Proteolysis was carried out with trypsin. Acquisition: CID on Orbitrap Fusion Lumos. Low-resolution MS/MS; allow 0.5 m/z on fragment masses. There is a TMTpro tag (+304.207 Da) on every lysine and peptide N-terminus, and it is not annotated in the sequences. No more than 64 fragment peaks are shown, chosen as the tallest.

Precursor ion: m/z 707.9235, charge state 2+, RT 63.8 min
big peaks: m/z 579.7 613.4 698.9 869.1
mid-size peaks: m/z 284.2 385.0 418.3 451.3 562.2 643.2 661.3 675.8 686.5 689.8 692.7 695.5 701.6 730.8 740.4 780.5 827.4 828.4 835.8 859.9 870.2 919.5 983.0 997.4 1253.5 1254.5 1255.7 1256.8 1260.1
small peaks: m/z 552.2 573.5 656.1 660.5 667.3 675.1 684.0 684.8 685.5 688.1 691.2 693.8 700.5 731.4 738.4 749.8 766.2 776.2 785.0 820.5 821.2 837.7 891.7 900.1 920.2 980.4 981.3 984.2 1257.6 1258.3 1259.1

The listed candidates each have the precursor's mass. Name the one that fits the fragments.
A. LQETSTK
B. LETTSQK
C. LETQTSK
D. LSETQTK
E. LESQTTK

The answer is A. Totals of matched b and y ions: 8 for A, 5 for B, 4 for C, 4 for D and 4 for E.

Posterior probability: 95%
Fragment matches:
418.3  b1
451.3  y1
552.2  y2
698.9  precursor-H2O++
740.4  y4
869.1  y5
870.2  y5 M+1
980.4  y6-NH3
997.4  y6